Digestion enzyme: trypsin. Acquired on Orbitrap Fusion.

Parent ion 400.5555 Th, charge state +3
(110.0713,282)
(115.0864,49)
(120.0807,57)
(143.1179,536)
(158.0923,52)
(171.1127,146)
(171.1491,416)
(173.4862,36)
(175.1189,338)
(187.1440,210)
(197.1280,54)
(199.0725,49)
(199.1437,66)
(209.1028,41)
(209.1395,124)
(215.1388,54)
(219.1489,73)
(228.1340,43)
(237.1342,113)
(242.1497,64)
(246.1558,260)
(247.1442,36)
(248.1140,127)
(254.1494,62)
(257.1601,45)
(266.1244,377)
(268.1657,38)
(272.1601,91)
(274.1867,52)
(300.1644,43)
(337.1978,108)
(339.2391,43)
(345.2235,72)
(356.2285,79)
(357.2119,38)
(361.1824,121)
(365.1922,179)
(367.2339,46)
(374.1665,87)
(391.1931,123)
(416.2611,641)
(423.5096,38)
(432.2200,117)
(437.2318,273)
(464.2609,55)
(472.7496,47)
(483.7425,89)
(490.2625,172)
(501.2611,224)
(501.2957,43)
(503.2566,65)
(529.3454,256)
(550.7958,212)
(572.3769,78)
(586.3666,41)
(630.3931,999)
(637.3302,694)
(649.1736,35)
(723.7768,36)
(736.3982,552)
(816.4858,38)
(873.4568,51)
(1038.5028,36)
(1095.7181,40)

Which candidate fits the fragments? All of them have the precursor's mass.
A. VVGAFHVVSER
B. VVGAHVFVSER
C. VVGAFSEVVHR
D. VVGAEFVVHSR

Candidate B.

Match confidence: near certain
Peak labels:
- imm. H, 110.0713
- imm. F, 120.0807
- y1-NH3, 158.0923
- a2, 171.1491
- y1, 175.1189
- b2, 199.1437
- internal VGA, 228.1340
- internal GAH, 266.1244
- internal VGAH, 365.1922
- y3-NH3, 374.1665
- y3, 391.1931
- y7²⁺, 437.2318
- b5, 464.2609
- y8²⁺, 472.7496
- y4, 490.2625
- y9²⁺, 501.2611
- y10²⁺, 550.7958
- y5, 637.3302
- y6, 736.3982
- y7, 873.4568